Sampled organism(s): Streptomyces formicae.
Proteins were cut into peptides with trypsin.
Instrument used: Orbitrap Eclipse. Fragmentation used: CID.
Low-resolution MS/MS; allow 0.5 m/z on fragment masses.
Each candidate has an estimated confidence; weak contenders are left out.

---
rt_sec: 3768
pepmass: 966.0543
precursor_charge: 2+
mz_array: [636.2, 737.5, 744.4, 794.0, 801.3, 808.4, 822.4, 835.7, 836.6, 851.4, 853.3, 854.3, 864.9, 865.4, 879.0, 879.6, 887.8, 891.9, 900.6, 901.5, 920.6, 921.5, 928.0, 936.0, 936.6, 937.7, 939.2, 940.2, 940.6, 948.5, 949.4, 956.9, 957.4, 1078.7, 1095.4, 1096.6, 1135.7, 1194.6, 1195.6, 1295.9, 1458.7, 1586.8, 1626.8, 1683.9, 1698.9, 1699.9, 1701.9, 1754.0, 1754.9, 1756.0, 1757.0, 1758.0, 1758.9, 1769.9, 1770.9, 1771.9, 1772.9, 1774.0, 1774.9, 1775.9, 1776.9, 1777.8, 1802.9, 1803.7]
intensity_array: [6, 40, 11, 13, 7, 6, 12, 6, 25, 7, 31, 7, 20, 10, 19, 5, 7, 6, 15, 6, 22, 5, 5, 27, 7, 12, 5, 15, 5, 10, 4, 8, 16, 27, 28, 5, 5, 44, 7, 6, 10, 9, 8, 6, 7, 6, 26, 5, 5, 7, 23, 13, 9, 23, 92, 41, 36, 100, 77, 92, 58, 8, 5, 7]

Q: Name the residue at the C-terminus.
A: R = arginine.

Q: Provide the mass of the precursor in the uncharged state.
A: 1930.094 Da, which is the difference m/z − 1.00728 multiplied by 2.

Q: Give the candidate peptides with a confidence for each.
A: (+304.21)-K(+304.21)VEIGC(+57.02)YQGLR (confidence 0.99)

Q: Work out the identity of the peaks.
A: {"y5": 636.2, "b1": 737.5, "b8 2+": 794.0, "a2": 808.4, "b9 2+": 822.4, "b2": 836.6, "y7": 853.3, "y7 isotope": 854.3, "b10 2+": 879.0, "a3": 937.7, "b3-NH3 or y8-H2O": 948.5, "precursor-H2O 2+": 956.9, "b4": 1078.7, "y9": 1095.4, "y9 isotope": 1096.6, "b5": 1135.7, "y10": 1194.6, "y10 isotope": 1195.6, "b6": 1295.9, "b7": 1458.7, "b8": 1586.8, "b9-NH3": 1626.8, "b10": 1757.0, "b10 isotope": 1758.0}

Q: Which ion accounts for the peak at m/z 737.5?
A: m/z 737.5 corresponds to b1, i.e. the first residue (K), charge 1+.

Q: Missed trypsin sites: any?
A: 1 missed, following K1.